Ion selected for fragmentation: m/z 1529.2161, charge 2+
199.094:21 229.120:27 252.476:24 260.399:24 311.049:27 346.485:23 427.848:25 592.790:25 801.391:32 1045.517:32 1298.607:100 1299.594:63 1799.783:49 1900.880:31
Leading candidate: DLISSVDALMLTGGGDVDPAMYGETVSSEK
P(correct): 0.60
Could also be: none
Observed mass: 3056.418 Da
Interpreted peaks:
ion	m/z
b2+	229.12
b8+	801.39
b10+	1045.52
y12+	1298.61

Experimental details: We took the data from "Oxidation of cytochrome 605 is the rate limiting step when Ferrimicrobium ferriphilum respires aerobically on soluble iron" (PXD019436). Organism of origin: Ferrimicrobium acidiphilum DSM 19497. The digest was prepared with trypsin. These are HCD spectra acquired on Orbitrap Fusion.